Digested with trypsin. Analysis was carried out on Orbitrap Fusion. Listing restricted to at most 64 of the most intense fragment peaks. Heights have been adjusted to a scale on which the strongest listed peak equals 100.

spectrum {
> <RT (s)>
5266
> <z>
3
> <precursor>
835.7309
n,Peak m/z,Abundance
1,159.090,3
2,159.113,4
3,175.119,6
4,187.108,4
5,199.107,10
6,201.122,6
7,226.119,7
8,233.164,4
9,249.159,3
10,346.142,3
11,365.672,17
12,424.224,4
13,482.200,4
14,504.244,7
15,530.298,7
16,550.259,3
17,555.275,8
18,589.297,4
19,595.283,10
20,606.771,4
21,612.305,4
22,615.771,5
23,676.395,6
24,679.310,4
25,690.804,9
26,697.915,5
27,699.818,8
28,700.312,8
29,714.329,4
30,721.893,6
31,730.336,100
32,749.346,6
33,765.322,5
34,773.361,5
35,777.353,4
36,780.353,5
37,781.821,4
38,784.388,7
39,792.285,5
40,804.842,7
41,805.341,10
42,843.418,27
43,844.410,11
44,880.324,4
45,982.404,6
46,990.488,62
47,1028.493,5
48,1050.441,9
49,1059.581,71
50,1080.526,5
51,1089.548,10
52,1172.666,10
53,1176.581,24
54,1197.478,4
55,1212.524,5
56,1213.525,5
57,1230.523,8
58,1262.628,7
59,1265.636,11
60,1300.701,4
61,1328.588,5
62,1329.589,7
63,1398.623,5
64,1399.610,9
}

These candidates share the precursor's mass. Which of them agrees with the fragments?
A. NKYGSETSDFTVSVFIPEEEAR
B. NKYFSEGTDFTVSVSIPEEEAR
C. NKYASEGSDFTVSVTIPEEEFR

Option A, NKYGSETSDFTVSVFIPEEEAR.

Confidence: 0.99
Annotated peaks: 159.11 -> internal VS-CO; 175.12 -> y1; 187.11 -> internal VS; 201.12 -> internal TV; 226.12 -> b2-NH3; 365.67 -> y6^2+; 504.24 -> y4; 550.26 -> b5; 606.77 -> b11-H2O^2+; 615.77 -> b11^2+; 679.31 -> b6; 699.82 -> b13-H2O^2+; 700.31 -> b13-NH3^2+; 730.34 -> y6; 749.35 -> b14-H2O^2+; 780.35 -> b7; 843.42 -> y7; 982.40 -> b9; 990.49 -> y8; 1089.55 -> y9; 1176.58 -> y10; 1212.52 -> b11-H2O; 1213.53 -> b11-NH3; 1230.52 -> b11; 1329.59 -> b12; 1398.62 -> b13-H2O; 1399.61 -> b13-NH3